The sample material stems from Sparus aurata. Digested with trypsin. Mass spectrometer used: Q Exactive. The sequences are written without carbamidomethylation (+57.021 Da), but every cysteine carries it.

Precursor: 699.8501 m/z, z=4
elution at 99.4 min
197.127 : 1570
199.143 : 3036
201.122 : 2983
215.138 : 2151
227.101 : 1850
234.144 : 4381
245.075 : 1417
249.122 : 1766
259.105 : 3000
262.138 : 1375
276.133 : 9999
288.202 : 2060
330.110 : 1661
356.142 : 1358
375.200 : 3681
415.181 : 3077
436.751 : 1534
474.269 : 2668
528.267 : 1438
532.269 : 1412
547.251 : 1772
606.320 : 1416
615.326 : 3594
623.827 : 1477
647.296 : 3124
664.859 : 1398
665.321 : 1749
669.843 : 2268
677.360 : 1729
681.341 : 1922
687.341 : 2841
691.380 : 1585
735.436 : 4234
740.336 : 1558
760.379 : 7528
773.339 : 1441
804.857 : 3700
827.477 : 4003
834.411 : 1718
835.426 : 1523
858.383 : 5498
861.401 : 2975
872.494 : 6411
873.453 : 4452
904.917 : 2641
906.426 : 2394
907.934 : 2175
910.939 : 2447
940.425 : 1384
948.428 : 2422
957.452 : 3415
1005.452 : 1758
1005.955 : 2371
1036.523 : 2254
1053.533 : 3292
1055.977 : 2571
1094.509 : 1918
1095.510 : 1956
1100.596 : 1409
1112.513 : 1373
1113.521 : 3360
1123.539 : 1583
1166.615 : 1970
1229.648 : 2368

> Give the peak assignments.
y7: 858.383
y8: 957.452
y9: 1094.509
y12++: 740.336
y13++: 804.857
y14++: 861.401
y15++: 904.917
y16++: 948.428
y17++: 1005.452
y18++: 1055.977
y19++: 1112.513
b2: 276.133
b3: 375.200
b4: 474.269
y8-NH3: 940.425
b2-NH3: 259.105
y17++ isotope: 1005.955
y9 isotope: 1095.510

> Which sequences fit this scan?
FQVVVLTNSSLEEQQHVGELCHSR (confidence 99%)
Likely also present: AVEDIHGLFALSK, charge 2, m/z 700.38; its peaks: y2 234.144, b4 415.181, b5 528.267, b6 665.321, y7 735.436, b8 835.426, y8 872.494, b10 1053.533, y10 1100.596, b11 1166.615, y11 1229.648